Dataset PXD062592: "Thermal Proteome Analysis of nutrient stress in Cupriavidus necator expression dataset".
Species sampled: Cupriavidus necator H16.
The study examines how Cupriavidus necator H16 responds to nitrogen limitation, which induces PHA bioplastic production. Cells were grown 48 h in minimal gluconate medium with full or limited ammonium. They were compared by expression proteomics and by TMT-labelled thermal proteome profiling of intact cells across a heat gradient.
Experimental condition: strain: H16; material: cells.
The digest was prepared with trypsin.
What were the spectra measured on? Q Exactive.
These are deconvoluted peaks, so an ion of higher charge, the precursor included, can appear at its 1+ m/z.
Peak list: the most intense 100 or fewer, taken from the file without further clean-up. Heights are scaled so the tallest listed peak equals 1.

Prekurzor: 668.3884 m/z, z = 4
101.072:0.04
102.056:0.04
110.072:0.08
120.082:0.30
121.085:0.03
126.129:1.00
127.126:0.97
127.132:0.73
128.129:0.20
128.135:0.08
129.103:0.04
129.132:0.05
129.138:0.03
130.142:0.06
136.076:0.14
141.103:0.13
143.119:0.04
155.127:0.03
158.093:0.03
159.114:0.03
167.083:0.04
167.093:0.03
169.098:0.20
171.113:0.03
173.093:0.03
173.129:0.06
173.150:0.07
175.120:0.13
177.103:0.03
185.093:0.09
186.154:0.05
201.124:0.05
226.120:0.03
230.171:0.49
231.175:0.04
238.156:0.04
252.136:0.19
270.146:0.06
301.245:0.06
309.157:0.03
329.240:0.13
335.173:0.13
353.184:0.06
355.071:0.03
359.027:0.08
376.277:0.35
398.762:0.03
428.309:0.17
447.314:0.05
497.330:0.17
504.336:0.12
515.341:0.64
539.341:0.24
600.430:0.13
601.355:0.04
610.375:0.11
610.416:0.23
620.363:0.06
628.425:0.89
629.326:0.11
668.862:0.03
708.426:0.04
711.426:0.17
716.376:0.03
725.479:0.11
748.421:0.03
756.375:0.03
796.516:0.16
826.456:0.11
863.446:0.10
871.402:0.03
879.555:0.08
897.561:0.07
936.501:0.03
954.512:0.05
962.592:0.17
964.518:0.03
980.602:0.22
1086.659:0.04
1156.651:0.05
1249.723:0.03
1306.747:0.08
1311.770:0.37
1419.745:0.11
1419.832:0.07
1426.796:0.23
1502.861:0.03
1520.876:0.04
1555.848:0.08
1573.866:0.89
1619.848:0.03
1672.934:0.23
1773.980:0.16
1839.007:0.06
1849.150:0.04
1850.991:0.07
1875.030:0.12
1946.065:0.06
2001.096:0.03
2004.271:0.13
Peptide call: [TMT6plex]-VVSIPATTVFDK[TMT6plex]QDTAYK[TMT6plex]
Certainty: 99%
Other possibilities: n/a
Mods: a TMT 6/10/11-plex tag on the N-terminus, a TMT 6/10/11-plex tag on K12 and a TMT 6/10/11-plex tag on K18
Mass error: -0.1 ppm
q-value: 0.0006
Precursor neutral mass: 2669.524 Da
Residues the ladder does not order: none
Interpreted peaks:
101.072	Q immonium
120.082	F immonium
121.085	F immonium M+1
126.129	tag reporter
127.126	tag reporter
127.132	tag reporter
128.129	tag reporter
128.135	tag reporter
129.132	tag reporter
129.138	tag reporter
130.142	tag reporter
136.076	Y immonium
141.103	PA-CO internal
169.098	PA internal
173.093	AT internal
173.129	SI-CO internal
201.124	SI internal
230.171	whole tag
231.175	whole tag M+1
252.136	PAT-H2O internal
270.146	PAT internal
301.245	a1
329.240	b1
376.277	y1
428.309	b2
497.330	b3-H2O
515.341	b3
539.341	y2
600.430	a4
601.355	DK[TMT6plex]Q internal
610.375	y3
610.416	b4-H2O
620.363	FDK[TMT6plex] internal
628.425	b4
711.426	y4
716.376	DK[TMT6plex]QD internal
725.479	b5
748.421	y16^3+
796.516	b6
826.456	y5
879.555	b7-H2O
897.561	b7
936.501	y6-H2O
954.512	y6
980.602	b8-H2O
1311.770	y7
1426.796	y8
1555.848	y9-H2O
1573.866	y9
1672.934	y10
1773.980	y11
1875.030	y12
1946.065	y13